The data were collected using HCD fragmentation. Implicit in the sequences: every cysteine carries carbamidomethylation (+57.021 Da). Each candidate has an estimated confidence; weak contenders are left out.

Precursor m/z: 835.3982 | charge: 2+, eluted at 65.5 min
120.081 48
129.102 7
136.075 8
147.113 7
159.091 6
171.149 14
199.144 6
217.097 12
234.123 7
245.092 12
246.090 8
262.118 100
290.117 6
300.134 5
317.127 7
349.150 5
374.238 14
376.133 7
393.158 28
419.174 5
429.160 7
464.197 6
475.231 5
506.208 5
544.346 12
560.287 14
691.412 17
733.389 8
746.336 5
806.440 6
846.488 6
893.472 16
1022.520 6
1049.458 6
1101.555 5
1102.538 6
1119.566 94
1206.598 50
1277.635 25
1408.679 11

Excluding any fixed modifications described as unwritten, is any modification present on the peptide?
Modifications to report: none.

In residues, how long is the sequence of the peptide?
15 residues in total.

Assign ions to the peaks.
y1 147.113
y3 374.238
y5 544.346
y6 691.412
y7 806.440
y8 893.472
y9 1022.520
y10 1119.566
y10^2 560.287
y11 1206.598
y12 1277.635
y13 1408.679
b2 262.118
b3 393.158
b4 464.197
y1-18 129.102
y10-18 1101.555
y10-17 1102.538
b2-17 245.092
b3-17 376.133
a2 234.123
NM internal 246.090
MAS internal 290.117
NMA internal 317.127
PESD internal 429.160
F immonium 120.081

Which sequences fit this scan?
1. FNMASPESDFGINLK: near certain